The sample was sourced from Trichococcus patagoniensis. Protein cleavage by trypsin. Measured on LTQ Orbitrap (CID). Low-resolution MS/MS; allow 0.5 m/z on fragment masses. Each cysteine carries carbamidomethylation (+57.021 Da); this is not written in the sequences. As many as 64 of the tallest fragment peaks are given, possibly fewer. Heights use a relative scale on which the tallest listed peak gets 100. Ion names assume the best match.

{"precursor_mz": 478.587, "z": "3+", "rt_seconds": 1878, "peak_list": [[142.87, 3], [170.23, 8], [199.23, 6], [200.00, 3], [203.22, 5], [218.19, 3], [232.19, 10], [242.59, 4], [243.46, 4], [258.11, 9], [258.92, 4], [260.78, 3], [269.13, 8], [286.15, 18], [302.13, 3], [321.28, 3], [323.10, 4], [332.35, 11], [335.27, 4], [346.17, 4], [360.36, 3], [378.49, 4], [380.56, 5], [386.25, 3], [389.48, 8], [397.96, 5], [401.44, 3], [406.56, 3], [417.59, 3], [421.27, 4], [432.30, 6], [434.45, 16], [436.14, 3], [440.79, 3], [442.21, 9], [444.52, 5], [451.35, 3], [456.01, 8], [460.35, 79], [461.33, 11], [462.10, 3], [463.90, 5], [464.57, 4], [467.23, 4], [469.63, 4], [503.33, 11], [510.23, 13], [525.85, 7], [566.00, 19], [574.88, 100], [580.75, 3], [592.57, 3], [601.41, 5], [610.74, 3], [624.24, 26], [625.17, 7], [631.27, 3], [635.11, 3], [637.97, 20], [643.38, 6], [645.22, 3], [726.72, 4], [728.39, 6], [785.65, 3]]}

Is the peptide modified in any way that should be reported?
No reportable modification.

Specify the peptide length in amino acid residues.
13 residues.

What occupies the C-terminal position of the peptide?
Residue: lysine (K).

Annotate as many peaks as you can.
503.33 → y5+
631.27 → y6+
510.23 → y10++
574.88 → y11++
624.24 → y12++
286.15 → b2+
566.00 → y11-H2O++
258.11 → a2+

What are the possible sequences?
{"WVEAGLFKPSGDK": "very strong"}

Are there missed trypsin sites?
None present.

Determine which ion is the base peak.
For m/z 574.88, the assignment is y11++: the last 11 residues (EAGLFKPSGDK), charge 2+.

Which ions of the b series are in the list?
b2.

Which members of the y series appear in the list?
y5, y6, y10, y11 and y12.